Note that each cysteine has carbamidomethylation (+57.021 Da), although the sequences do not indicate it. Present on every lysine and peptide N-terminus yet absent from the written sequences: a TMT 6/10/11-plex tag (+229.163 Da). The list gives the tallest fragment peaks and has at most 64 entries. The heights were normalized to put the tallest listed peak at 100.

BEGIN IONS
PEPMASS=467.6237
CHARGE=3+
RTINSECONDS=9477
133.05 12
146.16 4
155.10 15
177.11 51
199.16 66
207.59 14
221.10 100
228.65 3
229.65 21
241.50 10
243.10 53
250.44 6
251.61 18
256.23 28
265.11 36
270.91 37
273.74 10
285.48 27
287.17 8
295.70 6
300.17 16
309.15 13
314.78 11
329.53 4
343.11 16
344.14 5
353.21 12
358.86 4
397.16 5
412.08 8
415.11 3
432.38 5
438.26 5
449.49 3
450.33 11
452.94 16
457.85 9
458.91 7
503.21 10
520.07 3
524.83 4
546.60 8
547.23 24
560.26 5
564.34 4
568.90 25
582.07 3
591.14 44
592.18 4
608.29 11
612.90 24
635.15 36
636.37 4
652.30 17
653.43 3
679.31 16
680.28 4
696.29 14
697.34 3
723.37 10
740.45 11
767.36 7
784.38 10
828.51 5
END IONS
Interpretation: no peptide assigned

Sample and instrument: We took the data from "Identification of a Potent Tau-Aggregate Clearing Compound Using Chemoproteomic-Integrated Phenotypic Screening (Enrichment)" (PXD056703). organism=Homo sapiens. The sample: strain: SH-SY5Y; material: cell lysate; extract: streptavidin enrichment of probe-labelled proteins. Proteins were digested with trypsin. Instrument = Orbitrap Fusion Lumos; fragmentation = CID. Fragment masses are of low resolution, good to about 0.5 m/z.